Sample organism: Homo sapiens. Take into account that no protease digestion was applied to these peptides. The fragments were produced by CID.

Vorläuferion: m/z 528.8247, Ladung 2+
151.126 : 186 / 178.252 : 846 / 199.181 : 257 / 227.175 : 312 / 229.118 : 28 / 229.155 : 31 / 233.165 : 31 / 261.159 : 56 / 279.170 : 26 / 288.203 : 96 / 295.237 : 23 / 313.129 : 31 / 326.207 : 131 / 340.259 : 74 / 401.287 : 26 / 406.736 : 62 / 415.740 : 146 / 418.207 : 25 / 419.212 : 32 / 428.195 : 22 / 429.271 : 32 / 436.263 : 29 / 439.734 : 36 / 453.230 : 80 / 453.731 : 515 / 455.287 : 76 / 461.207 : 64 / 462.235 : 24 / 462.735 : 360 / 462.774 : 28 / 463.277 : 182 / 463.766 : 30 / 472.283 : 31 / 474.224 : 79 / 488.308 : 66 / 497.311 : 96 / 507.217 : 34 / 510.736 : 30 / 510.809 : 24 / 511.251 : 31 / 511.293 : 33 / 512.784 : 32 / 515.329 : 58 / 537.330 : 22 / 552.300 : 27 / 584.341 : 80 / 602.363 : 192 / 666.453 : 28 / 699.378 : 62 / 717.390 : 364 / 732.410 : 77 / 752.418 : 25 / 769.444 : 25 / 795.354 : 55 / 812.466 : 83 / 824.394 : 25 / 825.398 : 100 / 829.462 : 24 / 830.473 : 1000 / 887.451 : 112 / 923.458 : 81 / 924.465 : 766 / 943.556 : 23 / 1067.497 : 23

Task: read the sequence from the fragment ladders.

The precursor ion (m/z 528.8247, charge 2+) has a neutral mass of 1055.635 Da.

y ions read from the C-terminal end; the starting point is water plus a proton (19.018):
y2 288.203: +269.185 = a mass that would fit L/I + R
y3 401.287: +113.084 = L/I
y4 515.329: +114.042 = N
y5 602.363: +87.034 = S
y6 717.390: +115.027 = D
y7 830.473: +113.083 = L/I
y8 943.556: +113.083 = L/I
Step from the last y ion to MH+: 113.09 = L/I

Starting from a proton (1.007), the b series reads from the N-terminus:
b2 227.175: +226.168 = a gap consistent with L/I + L/I
b3 340.259: +113.084 = L/I
b4 455.287: +115.028 = D
b? 769.444: +314.157 = a mass that would fit K + W, or Q + W
Delta (MH+ - H2O - last b): 269.19 = a mass that would fit L/I + R

These steps get as far as LLLDSNL[269.185], leaving the gaps open. Each L may be isoleucine.

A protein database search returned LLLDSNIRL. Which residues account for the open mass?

The gap of 269.185 is RL, calculated 269.185.
The whole peptide comes to 1055.634 Da, against 1055.635 measured.

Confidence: very strong, 99%
Assigned peaks: 199.18 = a2, 227.18 = b2, 229.12 = int. LD, 288.20 = y2, 340.26 = b3, 401.29 = y3, 406.74 = y7-H2O^2+, 415.74 = y7^2+, 455.29 = b4, 463.28 = b8^2+, 463.77 = y8-NH3^2+, 472.28 = y8^2+, 515.33 = y4, 602.36 = y5, 699.38 = y6-H2O, 717.39 = y6, 752.42 = b7-NH3, 769.44 = b7, 812.47 = y7-H2O, 830.47 = y7, 943.56 = y8